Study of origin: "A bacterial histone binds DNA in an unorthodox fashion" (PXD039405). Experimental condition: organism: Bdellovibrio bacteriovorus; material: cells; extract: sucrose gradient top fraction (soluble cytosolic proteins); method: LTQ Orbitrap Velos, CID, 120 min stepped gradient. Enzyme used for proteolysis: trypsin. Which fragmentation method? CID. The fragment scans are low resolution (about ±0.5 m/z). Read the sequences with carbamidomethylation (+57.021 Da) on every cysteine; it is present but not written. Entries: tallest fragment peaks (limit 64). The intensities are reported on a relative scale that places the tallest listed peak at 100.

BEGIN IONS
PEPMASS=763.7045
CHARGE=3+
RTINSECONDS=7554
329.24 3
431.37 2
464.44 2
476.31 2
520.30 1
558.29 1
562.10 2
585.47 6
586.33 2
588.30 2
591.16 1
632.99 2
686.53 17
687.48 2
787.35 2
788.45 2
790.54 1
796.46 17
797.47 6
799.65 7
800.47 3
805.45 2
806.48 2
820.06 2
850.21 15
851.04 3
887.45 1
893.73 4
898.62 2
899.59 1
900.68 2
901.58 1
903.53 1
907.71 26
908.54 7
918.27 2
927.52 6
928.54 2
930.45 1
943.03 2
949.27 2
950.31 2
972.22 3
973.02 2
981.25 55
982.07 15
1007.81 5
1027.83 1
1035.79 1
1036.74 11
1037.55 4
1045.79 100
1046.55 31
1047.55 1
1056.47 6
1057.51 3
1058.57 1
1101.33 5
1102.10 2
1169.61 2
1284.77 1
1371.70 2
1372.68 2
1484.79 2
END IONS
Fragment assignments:
| m/z | ion |
|---|---|
| 329.24 | b3 |
| 464.44 | y8(2+) |
| 585.47 | y10(2+) |
| 686.53 | y12(2+) |
| 788.45 | b7-NH3 |
| 796.46 | y7 |
| 797.47 | y7 iso1 |
| 799.65 | y14(2+) |
| 805.45 | b7 |
| 850.21 | y15(2+) |
| 907.71 | y16(2+) |
| 927.52 | y8 |
| 928.54 | y8 iso1 |
| 972.22 | y17-H2O(2+) |
| 981.25 | y17(2+) |
| 1036.74 | y18-H2O(2+) |
| 1045.79 | y18(2+) |
| 1056.47 | y9 |
| 1057.51 | y9 iso1 |
| 1371.70 | y12 |
| 1372.68 | y12 iso1 |
| 1484.79 | y13 |
Leading candidate: AQEFDTILSDIEMPHMNGLK
P(correct): 99%
Modifications: none
Chemical formula: C99H157N25O33S2
Mass error: +4.3 ppm
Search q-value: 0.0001
Protein: Response regulator (B9G79_16825, A0A1Z3NCF6)
Organism: Bdellovibrio bacteriovorus
Neutral mass: 2288.092 Da
Order taken from the database: A1-Q2, S9-D10, P14-K20